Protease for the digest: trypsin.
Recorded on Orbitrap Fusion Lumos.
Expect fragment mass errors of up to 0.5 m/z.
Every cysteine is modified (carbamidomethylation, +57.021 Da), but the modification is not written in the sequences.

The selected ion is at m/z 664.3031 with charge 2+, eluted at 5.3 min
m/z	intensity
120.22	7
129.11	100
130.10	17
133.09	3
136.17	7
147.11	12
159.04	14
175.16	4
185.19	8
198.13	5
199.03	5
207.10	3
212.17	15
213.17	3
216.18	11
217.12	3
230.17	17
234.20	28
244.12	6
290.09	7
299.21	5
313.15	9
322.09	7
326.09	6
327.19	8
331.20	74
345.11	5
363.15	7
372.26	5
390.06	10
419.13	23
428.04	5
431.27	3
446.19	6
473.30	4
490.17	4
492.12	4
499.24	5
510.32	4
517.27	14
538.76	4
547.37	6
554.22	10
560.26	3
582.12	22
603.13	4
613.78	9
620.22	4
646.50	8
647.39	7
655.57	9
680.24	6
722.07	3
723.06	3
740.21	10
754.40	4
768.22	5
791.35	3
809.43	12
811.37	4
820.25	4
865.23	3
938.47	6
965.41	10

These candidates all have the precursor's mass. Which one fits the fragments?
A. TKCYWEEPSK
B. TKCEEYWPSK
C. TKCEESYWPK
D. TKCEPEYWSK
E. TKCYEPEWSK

Best fit: B
The number of matched b and y ions is 9 for A, 13 for B, 8 for C, 8 for D and 8 for E.

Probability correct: 0.99
Peak assignments: y1 (147.11) | y2 (234.20) | y3 (331.20) | y4 (517.27) | y6 (809.43) | y7 (938.47) | y9++ (613.78) | b2 (230.17) | b3 (390.06) | b6 (811.37) | y1-H2O (129.11) | y2-H2O (216.18) | y3-H2O (313.15) | y6-H2O (791.35) | b2-H2O (212.17) | b3-H2O (372.26) | p-H2O++ (655.57) | immonium Y (136.17) | immonium W (159.04)